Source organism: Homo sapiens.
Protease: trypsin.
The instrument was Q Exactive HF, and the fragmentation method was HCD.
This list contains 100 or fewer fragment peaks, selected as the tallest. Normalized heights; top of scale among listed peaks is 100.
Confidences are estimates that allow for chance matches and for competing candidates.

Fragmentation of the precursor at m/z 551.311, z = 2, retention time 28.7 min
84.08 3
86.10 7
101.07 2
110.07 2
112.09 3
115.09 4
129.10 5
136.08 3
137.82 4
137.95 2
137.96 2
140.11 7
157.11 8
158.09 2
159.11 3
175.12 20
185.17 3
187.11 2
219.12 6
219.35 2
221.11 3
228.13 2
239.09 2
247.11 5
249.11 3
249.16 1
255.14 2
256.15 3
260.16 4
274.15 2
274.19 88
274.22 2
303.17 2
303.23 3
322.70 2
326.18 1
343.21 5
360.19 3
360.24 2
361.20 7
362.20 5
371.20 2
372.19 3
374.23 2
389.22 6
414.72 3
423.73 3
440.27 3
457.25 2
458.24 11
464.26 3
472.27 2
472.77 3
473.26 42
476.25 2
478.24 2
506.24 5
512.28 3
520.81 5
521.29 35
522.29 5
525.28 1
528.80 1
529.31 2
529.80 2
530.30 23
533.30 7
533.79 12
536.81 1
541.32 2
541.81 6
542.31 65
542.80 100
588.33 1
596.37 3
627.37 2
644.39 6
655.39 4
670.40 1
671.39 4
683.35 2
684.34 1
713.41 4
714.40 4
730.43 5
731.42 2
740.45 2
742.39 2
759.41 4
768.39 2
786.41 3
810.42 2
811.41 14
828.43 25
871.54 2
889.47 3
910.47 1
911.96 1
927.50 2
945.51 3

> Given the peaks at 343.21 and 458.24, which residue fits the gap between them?
The gap equals 115.03 and corresponds to aspartate (D), which has a residue mass of 115.03.

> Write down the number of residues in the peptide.
Length: 9 residues.

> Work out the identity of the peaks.
ion	m/z
parent-NH3(2+)	542.80
y(2)	274.19
parent-H2O(2+)	542.31
b(7)	828.43
y(1)	175.12
b(7)-NH3	811.41
b(4)	458.24
y(1)-H2O	157.11
y(3)	389.22
y(5)	644.39
b(3)	343.21
b(6)	713.41
y(6)	759.41
immonium R-NH3	112.09
b(7)(2+)	414.72
a(2)	159.11
b(8)(2+)	464.26
y(3)-NH3	372.19
b(7)-H2O	810.42
y(5)(2+)	322.70
b(8)	927.50
y(6)-NH3	742.39
y(5)-NH3	627.37
b(2)	187.11
y(1)-NH3	158.09
y(3)-H2O	371.20
b(3)-NH3	326.18
b(8)-NH3	910.47

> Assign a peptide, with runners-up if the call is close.
SVRDVRDVR, very high

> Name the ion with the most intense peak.
m/z 542.80 is assigned as parent-NH3(2+), that is, the whole peptide after loss of ammonia.

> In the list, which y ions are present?
y1, y2, y3, y5 and y6.

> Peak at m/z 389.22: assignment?
The m/z 389.22 peak is y(3), meaning the last 3 residues (DVR), charge 1+.